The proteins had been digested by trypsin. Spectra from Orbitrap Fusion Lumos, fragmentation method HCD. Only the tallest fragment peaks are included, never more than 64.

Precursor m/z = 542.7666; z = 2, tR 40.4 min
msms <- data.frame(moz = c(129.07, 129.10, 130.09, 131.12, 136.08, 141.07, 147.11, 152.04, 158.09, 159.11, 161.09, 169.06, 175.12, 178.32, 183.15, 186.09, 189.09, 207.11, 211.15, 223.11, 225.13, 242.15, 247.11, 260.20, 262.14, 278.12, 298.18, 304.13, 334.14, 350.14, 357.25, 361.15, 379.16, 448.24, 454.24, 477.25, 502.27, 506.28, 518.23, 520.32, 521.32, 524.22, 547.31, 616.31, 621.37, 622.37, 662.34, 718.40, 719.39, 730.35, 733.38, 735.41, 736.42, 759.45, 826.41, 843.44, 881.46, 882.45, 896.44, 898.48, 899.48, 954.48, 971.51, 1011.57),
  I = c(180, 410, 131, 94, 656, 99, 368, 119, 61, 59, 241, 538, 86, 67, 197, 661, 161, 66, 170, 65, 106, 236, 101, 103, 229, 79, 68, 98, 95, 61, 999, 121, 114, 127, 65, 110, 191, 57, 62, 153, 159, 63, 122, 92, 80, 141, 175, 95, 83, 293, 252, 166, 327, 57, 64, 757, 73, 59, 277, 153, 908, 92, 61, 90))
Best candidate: TSYADVSVKD 95%
Modifications: none
Theoretical neutral mass: 1083.5084 Da
Intensity explained: 19%
Bonds covered: 6 of 9
Observed mass: 1083.519 Da
Peptide ends: one end was not made by the enzyme
Annotation: 136.08 immonium Y | 161.09 a2 | 189.09 b2 | 262.14 y2 | 334.14 b3-H2O | 448.24 y4 | 547.31 y5 | 662.34 y6 | 733.38 y7 | 896.44 y8